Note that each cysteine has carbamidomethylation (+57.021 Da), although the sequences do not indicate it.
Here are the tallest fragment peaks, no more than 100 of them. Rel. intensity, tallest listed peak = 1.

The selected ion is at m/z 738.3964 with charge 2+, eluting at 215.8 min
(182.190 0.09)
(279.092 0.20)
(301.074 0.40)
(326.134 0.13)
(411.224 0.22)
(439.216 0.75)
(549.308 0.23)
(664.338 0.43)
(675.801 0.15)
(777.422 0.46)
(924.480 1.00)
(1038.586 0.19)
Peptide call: (pyro)-QDVLLFIDNIFR
Estimated confidence: almost certain
Runners-up: -
Precursor error: -2.6 ppm | Backbone bonds with an ion: 6 of 11 | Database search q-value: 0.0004 | Observed mass: 1474.778 Da | Residues the ladder does not order: Q1-V3, N9-R12
Peak annotations: 549.308 = y4+, 664.338 = y5+, 777.422 = y6+, 924.480 = y7+, 326.134 = b3+, 439.216 = b4+, 411.224 = a4+

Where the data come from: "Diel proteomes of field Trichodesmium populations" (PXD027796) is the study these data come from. Sample details: organism: Trichodesmium; material: colonies of mixed morphology; setting: open ocean surface, subtropical Atlantic; extract: SDS protein extract, tryptic digest. The sample was digested using trypsin. Recorded on Q Exactive HF.